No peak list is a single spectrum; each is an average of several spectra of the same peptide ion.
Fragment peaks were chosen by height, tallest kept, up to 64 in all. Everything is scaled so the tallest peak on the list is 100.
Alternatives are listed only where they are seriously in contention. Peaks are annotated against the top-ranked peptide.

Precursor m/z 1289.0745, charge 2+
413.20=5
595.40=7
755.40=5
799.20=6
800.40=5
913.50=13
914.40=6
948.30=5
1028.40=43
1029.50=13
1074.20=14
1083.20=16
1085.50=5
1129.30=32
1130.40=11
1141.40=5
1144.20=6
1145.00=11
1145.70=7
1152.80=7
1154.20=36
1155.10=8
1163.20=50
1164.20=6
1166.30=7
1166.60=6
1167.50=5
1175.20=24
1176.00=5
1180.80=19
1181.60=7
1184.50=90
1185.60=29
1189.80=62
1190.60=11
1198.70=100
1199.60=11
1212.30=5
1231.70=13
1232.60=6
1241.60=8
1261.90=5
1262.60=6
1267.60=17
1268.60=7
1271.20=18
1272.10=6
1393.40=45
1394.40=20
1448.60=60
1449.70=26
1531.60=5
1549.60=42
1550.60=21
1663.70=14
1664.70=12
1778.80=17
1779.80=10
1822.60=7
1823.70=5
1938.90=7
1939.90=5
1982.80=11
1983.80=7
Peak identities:
mz,ion
413.20,y3 +C(cam)AY
799.20,y6 +C(cam)LL
1129.30,y9 +TND
1393.40,y11 +TY
1549.60,y13 +GV
1822.60,y16 +GTD
1982.80,y17 +C(cam)
1175.20,y20^2 +RPI
1231.70,y21^2 +L
595.40,b5
755.40,b6 +C(cam)
913.50,b8 +GT
1085.50,b10 +DG
1184.50,b11 +V
1448.60,b13 +TY
1663.70,b15 +TN
1778.80,b16 +D
1938.90,b17 +C(cam)
1083.20,b19^2 +LL
1163.20,b20^2 +C(cam)
1198.70,b21^2 +A
1267.60,b12-18
1028.40,y8 or b9
1130.40,y9 13C
1185.60,b11 13C
1394.40,y11 13C
1449.70,b13 13C
1550.60,y13 13C
1779.80,b16 13C
1823.70,y16 13C
1939.90,b17 13C
1983.80,y17 13C
Best match: DLRPIC(cam)GTDGVTYTNDC(cam)LLC(cam)AY - 99%
Molecular formula: C108H169N29O38S3; Share of listed intensity explained: 69%; Cleavages seen: 15 of 21; Protein's organism: Gallus gallus; Order not shown by the fragments: R3-I5, G7-T8, T12-Y13, T14-N15

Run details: Sample from Gallus gallus. MS2 fragmentation method: CID. Fragments were measured at unit resolution, so match them within 0.5 m/z.